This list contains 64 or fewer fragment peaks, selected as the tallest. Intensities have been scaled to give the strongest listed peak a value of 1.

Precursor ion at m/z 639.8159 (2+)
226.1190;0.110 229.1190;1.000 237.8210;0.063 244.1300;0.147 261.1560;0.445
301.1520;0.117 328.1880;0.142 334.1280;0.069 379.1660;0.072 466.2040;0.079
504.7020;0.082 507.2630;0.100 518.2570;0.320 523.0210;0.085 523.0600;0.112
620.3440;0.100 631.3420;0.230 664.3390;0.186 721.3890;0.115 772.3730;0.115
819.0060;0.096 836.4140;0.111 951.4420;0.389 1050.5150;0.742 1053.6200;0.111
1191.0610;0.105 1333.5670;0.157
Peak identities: b2 at 229.12, b3 at 328.19, y3 at 379.17, y4 at 507.26, y5 at 620.34, y6 at 721.39, b7 at 772.37, y7 at 836.41, y8 at 951.44, y9 at 1050.52
Candidate: VEVDDTLKTQM
Chance of being right: 99%
Mods: none | Elemental formula: C53H91N13O21S | Calculated mass: 1277.6173 Da | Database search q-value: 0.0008 | Protein match: SWI/SNF-related matrix-associated actin-dependent regulator of chromatin subfamily D member 1 (SMARCD1, Q96GM5) | Location: 394-404 | Observed mass: 1277.617 Da

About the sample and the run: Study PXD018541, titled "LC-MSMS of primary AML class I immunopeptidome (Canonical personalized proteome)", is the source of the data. The material is from Homo sapiens. Conditions of this sample: material: leukemic blasts; clinical group: acute myeloid leukemia; extract: MHC class I peptides. Sample preparation did not include digestion with a protease. Acquisition was done on Q Exactive HF.